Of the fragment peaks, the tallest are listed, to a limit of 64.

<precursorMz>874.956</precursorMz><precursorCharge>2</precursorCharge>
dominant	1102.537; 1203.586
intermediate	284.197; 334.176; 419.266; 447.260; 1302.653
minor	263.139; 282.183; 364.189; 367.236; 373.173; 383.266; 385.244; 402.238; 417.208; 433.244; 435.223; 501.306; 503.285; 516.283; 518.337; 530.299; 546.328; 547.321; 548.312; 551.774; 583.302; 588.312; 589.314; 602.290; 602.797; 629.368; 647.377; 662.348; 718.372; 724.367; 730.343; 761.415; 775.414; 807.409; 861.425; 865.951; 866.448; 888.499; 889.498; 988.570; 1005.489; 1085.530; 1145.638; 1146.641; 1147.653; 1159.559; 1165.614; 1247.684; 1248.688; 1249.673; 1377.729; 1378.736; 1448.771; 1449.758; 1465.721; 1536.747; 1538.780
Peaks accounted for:
- y5, 547.32
- y6 +D, 662.35
- y7 +V, 761.42
- y9 +ED, 1005.49
- y10 +P, 1102.54
- y10²⁺, 551.77
- y11 +T, 1203.59
- y11²⁺, 602.29
- y12 +V, 1302.65
- y13 +Y, 1465.72
- y14 +A, 1536.75
- b3 +LVA, 284.20
- b4 +Y, 447.26
- b5 +V, 546.33
- b6 +T, 647.38
- b6-H2O, 629.37
- a4, 419.27
- a5, 518.34
- prec-H2O²⁺, 865.95
- prec-NH3²⁺, 866.45
- int YV, 263.14
- int VAY, 334.18
- int YVT, 364.19
- int VAYV, 433.24
- int AYVT, 435.22
- y11²⁺+i, 602.80
Top hit: LVAYVTPEDVDTASLR (0.99)
Modified residues: none
Bond coverage: 9 of 15
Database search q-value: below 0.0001
Neutral mass: 1747.897 Da

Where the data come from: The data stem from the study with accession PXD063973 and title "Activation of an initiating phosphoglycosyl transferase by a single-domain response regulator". Species: Myxococcus xanthus DK 1622. The proteins were cleaved with trypsin. Instrument used: Orbitrap Exploris 480. Fragmentation used: HCD.